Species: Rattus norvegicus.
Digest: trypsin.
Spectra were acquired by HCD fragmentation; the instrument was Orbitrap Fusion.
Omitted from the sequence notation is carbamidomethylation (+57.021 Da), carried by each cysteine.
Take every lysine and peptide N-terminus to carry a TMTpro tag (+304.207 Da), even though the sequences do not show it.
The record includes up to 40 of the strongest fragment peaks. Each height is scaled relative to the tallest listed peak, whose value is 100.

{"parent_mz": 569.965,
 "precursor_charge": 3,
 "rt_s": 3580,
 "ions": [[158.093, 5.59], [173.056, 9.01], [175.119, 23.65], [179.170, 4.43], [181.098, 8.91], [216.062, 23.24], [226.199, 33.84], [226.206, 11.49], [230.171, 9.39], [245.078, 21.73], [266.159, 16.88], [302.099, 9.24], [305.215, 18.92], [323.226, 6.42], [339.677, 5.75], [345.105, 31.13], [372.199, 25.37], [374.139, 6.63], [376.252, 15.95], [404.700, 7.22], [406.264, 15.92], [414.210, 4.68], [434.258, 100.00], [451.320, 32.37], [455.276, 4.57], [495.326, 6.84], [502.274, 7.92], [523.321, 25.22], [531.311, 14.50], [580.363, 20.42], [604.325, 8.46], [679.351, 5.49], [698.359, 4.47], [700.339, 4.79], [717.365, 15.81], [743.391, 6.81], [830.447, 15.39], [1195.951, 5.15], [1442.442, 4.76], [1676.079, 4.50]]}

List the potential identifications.
EPM(ox)EALNTAQGAR
Assignment confidence: probable, 90%
Also possible: -

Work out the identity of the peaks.
434.258 = b_1 | 175.119 = y_1 | 305.215 = cleaved tag | 406.264 = a_1 | 717.365 = y_7 | 830.447 = y_8 | 531.311 = b_2 | 502.274 = y_5 | 743.391 = b_4-CH4SO | 374.139 = PM(ox)E internal | 158.093 = y_1-NH3 | 700.339 = y_7-NH3 | 414.210 = y_4-NH3